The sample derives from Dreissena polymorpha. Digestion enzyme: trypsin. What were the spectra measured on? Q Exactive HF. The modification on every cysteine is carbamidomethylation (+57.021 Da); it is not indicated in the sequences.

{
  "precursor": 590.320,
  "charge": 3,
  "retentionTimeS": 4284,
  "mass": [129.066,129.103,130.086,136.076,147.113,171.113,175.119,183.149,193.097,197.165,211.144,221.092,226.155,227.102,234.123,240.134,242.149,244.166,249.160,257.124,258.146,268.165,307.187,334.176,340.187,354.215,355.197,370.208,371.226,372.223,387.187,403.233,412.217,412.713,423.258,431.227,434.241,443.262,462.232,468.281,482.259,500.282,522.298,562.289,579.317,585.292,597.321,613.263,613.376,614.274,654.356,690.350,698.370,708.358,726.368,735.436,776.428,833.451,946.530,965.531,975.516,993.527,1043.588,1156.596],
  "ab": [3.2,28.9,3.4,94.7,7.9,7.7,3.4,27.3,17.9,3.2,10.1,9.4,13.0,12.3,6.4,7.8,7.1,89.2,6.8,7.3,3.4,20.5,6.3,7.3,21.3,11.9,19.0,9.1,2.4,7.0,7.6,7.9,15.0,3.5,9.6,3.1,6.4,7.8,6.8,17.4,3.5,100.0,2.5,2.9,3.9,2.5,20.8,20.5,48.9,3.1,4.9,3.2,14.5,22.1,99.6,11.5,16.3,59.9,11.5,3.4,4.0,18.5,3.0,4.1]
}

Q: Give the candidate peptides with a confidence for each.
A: {"(ac)-SEKPELPLGYLGAQPK": "probable, 95%"}

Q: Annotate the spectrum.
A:
ion	m/z
y1	147.113
y2	244.166
y3	372.223
y4	443.262
y5	500.282
y6 2+	307.187
y7	776.428
y8	833.451
y9	946.530
y10	1043.588
y10 2+	522.298
b3	387.187
b6	726.368
b7 2+	412.217
b9	993.527
b10	1156.596
y1-H2O	129.103
y1-NH3	130.086
y2-H2O	226.155
y3-H2O	354.215
y3-NH3	355.197
b6-H2O	708.358
b9-H2O	975.516
a6	698.370
a9	965.531
internal GA	129.066
internal LG	171.113
internal LP-CO	183.149
internal GY-CO	193.097
internal LP	211.144
internal GY	221.092
internal PE	227.102
internal EK-H2O	240.134
internal LGA	242.149
internal GAQ	257.124
internal EK	258.146
internal PLG	268.165
internal LGY	334.176
internal PEL	340.187
internal LGAQ	370.208
internal PLGY	431.227
internal KPEL	468.281
imm Y	136.076